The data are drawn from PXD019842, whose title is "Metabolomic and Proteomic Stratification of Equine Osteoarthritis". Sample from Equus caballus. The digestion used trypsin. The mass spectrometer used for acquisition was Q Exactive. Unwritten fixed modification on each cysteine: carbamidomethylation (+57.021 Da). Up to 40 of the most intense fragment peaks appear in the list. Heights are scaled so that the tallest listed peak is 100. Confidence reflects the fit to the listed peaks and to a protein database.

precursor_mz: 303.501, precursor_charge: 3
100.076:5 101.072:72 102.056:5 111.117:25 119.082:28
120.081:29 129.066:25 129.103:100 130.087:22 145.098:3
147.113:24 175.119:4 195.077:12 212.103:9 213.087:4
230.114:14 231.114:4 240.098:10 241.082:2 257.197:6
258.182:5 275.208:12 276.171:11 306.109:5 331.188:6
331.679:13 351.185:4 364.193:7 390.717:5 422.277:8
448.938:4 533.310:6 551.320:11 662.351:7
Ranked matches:
  GATQEFKK (confidence 0.99)
Calculated mass: 907.4763 Da
Cleavages seen: 6 of 7
Protein match: Alpha-2-macroglobulin (A2M, F6RI47)
Organism: Equus caballus
Precursor neutral mass: 907.481 Da
Residues the ladder does not order: G1-A2
Fragment matches: 147.113 y1, 275.208 y2, 422.277 y3, 551.320 y4, 390.717 y6^2+, 129.066 b2, 230.114 b3, 129.103 y1-18, 130.087 y1-17, 257.197 y2-18, 258.182 y2-17, 533.310 y4-18, 662.351 y5-17, 331.188 y5-18^2+, 331.679 y5-17^2+, 212.103 b3-18, 101.072 a2, 276.171 internal FK, 102.056 immonium E, 120.081 immonium F